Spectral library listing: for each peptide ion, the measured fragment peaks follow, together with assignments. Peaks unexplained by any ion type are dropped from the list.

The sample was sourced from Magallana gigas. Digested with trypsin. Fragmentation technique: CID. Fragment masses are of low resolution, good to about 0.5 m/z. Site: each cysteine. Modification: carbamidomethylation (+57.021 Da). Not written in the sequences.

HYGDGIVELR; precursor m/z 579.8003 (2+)
[273.2,18] [a2+]
[288.3,21] [y2+]
[301.2,43] [b2+]
[340.2,4] [b3-H2O+]
[401.3,3] [y7++]
[417.3,3] [y3+]
[473.2,18] [b4+]
[474.1,3] [b4+ 13C]
[516.3,9] [y4+]
[570.9,72] [p-H2O++]
[643.3,5] [b6+]
[644.4,3] [b6+ 13C]
[686.4,31] [y6+]
[687.4,11] [y6+ 13C]
[742.4,4] [b7+]
[801.4,9] [y7+]
[802.5,3] [y7+ 13C]
[858.5,100] [y8+]
[859.4,34] [y8+ 13C]
[871.4,20] [b8+]
[872.4,8] [b8+ 13C]
[1021.5,38] [y9+]
[1022.5,19] [y9+ 13C]
Certainty: high, 99%